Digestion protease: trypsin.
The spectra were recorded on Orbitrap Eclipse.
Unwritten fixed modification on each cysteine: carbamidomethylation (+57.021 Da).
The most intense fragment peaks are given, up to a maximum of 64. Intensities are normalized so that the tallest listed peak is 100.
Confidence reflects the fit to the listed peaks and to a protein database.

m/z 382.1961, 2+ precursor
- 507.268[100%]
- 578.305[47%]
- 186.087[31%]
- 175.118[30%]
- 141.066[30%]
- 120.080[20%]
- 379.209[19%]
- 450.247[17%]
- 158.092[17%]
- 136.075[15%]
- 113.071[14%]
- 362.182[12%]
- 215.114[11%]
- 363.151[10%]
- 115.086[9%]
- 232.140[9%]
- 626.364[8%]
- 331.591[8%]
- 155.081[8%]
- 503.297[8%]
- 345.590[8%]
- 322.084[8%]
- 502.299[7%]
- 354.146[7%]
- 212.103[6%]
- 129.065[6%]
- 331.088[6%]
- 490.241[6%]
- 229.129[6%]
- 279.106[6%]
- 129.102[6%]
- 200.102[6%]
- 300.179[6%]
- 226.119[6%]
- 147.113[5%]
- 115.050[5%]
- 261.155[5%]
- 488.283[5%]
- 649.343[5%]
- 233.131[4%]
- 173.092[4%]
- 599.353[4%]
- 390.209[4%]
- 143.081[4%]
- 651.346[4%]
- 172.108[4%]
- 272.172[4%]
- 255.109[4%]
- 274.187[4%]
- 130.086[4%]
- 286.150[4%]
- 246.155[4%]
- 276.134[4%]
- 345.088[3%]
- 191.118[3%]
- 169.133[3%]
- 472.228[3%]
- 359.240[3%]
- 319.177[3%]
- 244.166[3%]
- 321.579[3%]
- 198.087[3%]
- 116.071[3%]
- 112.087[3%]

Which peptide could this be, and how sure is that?
GGAAGAFGR
How sure: 99%

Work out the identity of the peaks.
y1 +R 175.118
y2 +G 232.140
y3 +F 379.209
y4 +A 450.247
y5 +G 507.268
y6 +A 578.305
y7 +A 649.343
b2 +GG 115.050
b3 +A 186.087
y2-NH3 215.114
y3-NH3 362.182
y5-NH3 490.241
a3 158.092
internal AA-CO 115.086
internal GA 129.065
internal AA 143.081
internal GAA 200.102
internal GAF 276.134
immonium R-NH3 112.087
immonium F 120.080

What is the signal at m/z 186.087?
The peak at m/z 186.087 comes from b3, that is, the first 3 residues (GGA), charge 1+.

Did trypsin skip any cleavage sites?
The peptide contains none.

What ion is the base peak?
The m/z 507.268 peak is y5, meaning the last 5 residues (GAFGR), charge 1+.